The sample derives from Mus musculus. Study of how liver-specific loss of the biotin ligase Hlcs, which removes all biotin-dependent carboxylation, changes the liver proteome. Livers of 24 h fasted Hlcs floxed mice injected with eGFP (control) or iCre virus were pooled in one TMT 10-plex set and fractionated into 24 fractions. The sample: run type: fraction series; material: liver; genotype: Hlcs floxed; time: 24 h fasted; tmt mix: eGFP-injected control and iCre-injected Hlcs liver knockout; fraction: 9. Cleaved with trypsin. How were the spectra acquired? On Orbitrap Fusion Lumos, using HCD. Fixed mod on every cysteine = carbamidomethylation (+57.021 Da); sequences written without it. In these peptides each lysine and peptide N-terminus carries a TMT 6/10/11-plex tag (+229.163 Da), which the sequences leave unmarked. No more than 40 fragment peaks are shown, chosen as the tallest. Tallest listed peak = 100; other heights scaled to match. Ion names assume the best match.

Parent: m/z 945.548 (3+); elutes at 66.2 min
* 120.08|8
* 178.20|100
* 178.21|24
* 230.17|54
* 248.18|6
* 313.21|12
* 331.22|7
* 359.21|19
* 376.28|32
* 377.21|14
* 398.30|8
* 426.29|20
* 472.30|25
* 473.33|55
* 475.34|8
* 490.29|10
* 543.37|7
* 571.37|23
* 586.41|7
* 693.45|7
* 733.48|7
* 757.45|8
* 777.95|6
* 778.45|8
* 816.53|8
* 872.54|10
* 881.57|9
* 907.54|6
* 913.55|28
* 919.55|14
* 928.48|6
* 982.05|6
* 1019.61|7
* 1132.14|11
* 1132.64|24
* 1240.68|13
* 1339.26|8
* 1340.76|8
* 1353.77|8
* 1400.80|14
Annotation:
  376.28 y1 +K
  475.34 y2 +V
  872.54 y6
  1019.61 y7 +F
  777.95 y11++
  1132.64 y18++
  359.21 b1 +E
  472.30 b2 +L
  571.37 b3 +V
  982.05 b15++
  331.22 a1
  543.37 a3
  120.08 immonium F
  230.17 intact tag
  778.45 y11++ M+1
First choice: ELVPIAAQ[Deamidated]LDREHLFPTAQVK, probability 0.20 / ELVPIAAQLDREHLFPTAQVK at M+1, probability 0.15